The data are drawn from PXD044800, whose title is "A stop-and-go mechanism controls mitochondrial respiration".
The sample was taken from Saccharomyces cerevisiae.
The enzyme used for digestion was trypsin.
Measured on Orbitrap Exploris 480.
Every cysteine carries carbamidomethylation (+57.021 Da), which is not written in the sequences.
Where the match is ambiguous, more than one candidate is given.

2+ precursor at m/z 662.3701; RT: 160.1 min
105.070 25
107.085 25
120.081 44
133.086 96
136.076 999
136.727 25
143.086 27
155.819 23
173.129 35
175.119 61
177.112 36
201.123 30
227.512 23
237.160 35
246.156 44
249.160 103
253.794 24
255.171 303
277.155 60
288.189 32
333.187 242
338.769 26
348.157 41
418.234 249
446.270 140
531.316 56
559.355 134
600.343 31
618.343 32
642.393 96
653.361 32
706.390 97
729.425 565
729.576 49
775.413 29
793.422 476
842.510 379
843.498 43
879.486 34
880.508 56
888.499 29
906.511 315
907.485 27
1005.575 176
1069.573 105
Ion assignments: 136.076: immonium Y; 729.425: y7-CH4SO; 793.422: y7; 842.510: y8-CH4SO; 906.511: y8; 255.171: b2; 418.234: b3; 333.187: y3; 1005.575: y9-CH4SO; 446.270: y4; 559.355: y5; 1069.573: y9; 249.160: internal LY-CO; 706.390: y6; 642.393: y6-CH4SO; 175.119: y1; 277.155: internal LY; 531.316: b4; 246.156: y2; 348.157: internal LSM[Oxidation]; 237.160: b2-H2O; 173.129: internal LS-CO; 653.361: precursor-H2O++; 618.343: b5; 600.343: b5-H2O; 201.123: internal LS; 888.499: y8-H2O; 775.413: y7-H2O
Putative peptide: [Formyl]-ILYLSM[Oxidation]ILSAR - 90%
Mods: formylation on the N-terminus and oxidation on M6; Calculated mass: 1322.7268 Da; Precursor mass error: -0.9 ppm; Bonds covered: 9 of 10; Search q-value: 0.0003; Protein match: Rotenone-insensitive NADH-ubiquinone oxidoreductase, mitochondrial (NDI1, P32340); Taxon: Saccharomyces cerevisiae; Residues the ladder does not order: I1-L2